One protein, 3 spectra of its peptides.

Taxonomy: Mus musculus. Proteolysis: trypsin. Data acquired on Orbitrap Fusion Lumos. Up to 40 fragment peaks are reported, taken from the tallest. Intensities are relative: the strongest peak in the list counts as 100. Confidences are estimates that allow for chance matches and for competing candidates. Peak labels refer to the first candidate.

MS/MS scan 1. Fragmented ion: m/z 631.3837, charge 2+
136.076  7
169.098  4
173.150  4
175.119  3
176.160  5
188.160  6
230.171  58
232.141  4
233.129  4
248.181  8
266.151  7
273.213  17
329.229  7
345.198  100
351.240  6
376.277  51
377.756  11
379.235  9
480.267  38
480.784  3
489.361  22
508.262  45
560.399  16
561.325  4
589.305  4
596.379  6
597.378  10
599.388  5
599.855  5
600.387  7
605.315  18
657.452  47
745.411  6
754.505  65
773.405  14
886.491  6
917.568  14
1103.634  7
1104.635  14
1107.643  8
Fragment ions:
345.198 b1
754.505 y5
230.171 intact tag
376.277 y1
657.452 y4
508.262 b2
480.267 a2
489.361 y2
605.315 b3
560.399 y3
773.405 b5
917.568 y6
377.756 y5++
379.235 PPAI internal
136.076 Imm-Y
329.229 y4++
266.151 PPA internal
886.491 b6
745.411 a5
169.098 PA internal
Top candidate: (tmt)-DYPPAIK(tmt) (confident)

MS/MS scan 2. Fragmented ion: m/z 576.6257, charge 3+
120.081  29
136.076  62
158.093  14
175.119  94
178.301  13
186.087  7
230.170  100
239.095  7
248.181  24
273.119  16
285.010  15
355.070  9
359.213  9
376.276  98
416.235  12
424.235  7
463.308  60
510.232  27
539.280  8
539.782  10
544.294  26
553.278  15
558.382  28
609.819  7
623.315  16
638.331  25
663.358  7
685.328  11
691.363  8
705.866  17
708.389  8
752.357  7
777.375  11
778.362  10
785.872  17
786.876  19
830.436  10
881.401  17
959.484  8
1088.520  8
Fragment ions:
230.170 intact tag
175.119 y1
136.076 Imm-Y
120.081 Imm-F
510.232 y4
544.294 b3
638.331 b9++
881.401 y7
623.315 y5
273.119 y2-NH3
553.278 b7++
158.093 y1-NH3
416.235 b2
685.328 y11++
777.375 b11++
830.436 b5-NH3
359.213 b1
1088.520 b7-NH3
691.363 b4
959.484 b6-NH3
609.819 b8++
186.087 GQ internal
752.357 y6
424.235 b5++
Top candidate: (tmt)-EGQFREELGYDR (confident)

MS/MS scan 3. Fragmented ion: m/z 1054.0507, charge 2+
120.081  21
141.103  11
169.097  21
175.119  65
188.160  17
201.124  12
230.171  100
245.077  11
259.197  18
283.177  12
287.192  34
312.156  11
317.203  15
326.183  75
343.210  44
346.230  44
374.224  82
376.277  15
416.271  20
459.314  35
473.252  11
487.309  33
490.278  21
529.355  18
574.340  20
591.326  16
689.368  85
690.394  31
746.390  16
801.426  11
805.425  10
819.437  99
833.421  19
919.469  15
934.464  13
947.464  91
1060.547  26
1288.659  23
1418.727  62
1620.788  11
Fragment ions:
230.171 intact tag
819.437 y7
947.464 b8
689.368 b5
374.224 b2
326.183 y3-NH3
175.119 y1
1418.727 y13
343.210 y3
346.230 a2
459.314 a3
287.192 b1
487.309 b3
690.394 y6
1060.547 b9
1288.659 b11
490.278 y4
169.097 PA internal
120.081 Imm-F
574.340 b4
833.421 b7
259.197 a1
591.326 y5
746.390 b6
919.469 a8
934.464 y8
201.124 SI internal
473.252 y4-NH3
141.103 PA-CO internal
1620.788 y15
245.077 DE internal
801.426 y7-H2O
805.425 a7
Top candidate: (tmt)-GSISDGSNILDEVTFPAR (confident)

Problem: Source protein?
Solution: Membrane protein MLC1 (Mlc1, Q8VHK5).

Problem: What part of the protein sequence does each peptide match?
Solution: EGQFREELGYDR (4-15), GSISDGSNILDEVTFPAR (182-199), DYPPAIK (298-304).

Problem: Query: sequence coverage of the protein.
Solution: 10%, that is 37 of 382 residues.